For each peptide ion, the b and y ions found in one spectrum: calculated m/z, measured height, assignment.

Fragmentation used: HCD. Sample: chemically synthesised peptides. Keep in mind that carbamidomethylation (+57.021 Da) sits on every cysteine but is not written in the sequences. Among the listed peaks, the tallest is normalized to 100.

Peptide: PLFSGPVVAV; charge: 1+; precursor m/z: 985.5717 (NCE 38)
189.123 5 y2+
211.144 100 b2+
288.192 4 y3+
358.213 32 b3+
445.245 17 b4+
484.313 2 y5+
502.266 18 b5+
599.319 14 b6+
698.387 13 b7+
797.456 2 b8+

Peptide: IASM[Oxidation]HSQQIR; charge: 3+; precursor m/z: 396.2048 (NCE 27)
175.119 8 y1+
185.128 14 b2+
288.203 4 y2+
384.709 35 y6++
416.262 8 y3+
458.227 13 y7++
501.743 48 y8++
537.261 100 y9++
544.320 10 y4+
631.352 32 y5+
768.411 26 y6+

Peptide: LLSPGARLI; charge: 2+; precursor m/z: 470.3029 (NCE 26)
227.175 54 b2+
313.703 75 y6++
314.207 42 b3+
348.214 29 b7++
357.219 60 y7++
401.287 1 y3+
404.756 4 b8++
472.324 3 y4+
529.346 20 y5+
626.398 78 y6+
695.420 2 b7+
713.430 100 y7+
826.515 7 y8+

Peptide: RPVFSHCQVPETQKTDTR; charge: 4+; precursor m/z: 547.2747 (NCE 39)
175.119 13 y1+
254.161 1 b2+
276.167 100 y2+
310.672 1 y5++
353.230 3 b3+
362.698 6 b6++
391.194 6 y3+
425.225 2 y7++
442.713 14 b7++
480.235 1 b12+++
489.746 2 y8++
492.241 26 y4+
500.298 3 b4+
506.743 46 b8++
538.273 9 y9++
556.277 22 b9++
587.330 17 b5+
587.807 2 y10++
620.336 20 y5+
669.325 3 b11++
719.848 1 b12++
724.389 14 b6+
748.395 6 y6+
800.381 5 y13++
849.442 6 y7+
884.420 5 b7+
978.485 2 y8+
1012.478 3 b8+
1075.538 12 y9+
1111.547 7 b9+

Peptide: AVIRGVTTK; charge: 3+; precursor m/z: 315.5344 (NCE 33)
147.113 100 y1+
171.113 19 b2+
175.108 8 y3++
248.160 44 y2+
331.203 9 y6++
349.208 17 y3+
387.745 63 y7++
437.279 15 y8++
440.298 3 b4+
448.277 2 y4+
505.298 10 y5+
661.399 8 y6+
774.483 3 y7+